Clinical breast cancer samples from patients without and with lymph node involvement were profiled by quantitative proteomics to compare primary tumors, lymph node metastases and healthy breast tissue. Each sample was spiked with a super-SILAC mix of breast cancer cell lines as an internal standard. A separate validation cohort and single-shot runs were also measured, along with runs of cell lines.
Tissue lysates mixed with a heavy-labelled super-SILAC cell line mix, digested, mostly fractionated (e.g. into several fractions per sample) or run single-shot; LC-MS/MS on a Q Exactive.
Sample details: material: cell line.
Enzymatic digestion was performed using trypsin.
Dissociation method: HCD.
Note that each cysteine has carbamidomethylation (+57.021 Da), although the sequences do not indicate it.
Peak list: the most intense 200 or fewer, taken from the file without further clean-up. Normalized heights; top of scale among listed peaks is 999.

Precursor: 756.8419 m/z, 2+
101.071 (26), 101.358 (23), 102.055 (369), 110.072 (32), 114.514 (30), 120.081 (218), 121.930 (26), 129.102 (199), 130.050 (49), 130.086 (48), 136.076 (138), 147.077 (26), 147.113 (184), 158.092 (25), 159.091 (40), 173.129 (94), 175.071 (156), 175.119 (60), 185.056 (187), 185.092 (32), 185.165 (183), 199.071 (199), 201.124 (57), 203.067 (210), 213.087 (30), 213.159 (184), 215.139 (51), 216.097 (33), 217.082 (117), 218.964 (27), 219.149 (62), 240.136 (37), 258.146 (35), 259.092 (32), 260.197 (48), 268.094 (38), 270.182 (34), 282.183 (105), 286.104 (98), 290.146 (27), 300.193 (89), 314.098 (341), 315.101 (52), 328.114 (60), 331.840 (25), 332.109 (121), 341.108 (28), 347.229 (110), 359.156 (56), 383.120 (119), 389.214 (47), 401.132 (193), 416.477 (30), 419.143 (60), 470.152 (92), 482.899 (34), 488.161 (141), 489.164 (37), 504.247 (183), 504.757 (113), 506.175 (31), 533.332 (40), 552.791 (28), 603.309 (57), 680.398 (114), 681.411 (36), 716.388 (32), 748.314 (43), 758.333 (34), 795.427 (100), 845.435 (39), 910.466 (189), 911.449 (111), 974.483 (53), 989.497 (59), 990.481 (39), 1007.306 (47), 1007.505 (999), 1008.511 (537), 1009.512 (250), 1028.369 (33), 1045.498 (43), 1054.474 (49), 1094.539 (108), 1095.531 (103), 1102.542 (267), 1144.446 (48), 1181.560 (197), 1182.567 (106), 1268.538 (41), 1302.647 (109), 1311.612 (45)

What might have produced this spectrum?
DSESSPN[Deamidated]DFSVSLK, near certain, 99%

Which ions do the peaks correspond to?
147.113 y1 | 260.197 y2 | 347.229 y3 | 533.332 y5 | 680.398 y6 | 795.427 y7 | 910.466 y8 | 1007.505 y9 | 1094.539 y10 | 1181.560 y11 | 203.067 b2 | 332.109 b3 | 419.143 b4 | 506.175 b5 | 129.102 y1-18 | 130.086 y1-17 | 389.214 y7-18^2 | 989.497 y9-18 | 990.481 y9-17 | 185.056 b2-18 | 314.098 b3-18 | 401.132 b4-18 | 488.161 b5-18 | 175.071 a2 | 173.129 int(SL-28) | 185.092 int(SP) | 199.071 int(SE-18) | 201.124 int(SL) | 213.087 int(PN[Deamidated]) | 217.082 int(SE) | 282.183 int(VSL-18) | 300.193 int(VSL) | 328.114 int(PN[Deamidated]D) | 102.055 E immonium | 120.081 F immonium | 315.101 b3-18 13C | 489.164 b5-18 13C | 1008.511 y9 13C | 1009.512 y9 13C2 | 1182.567 y11 13C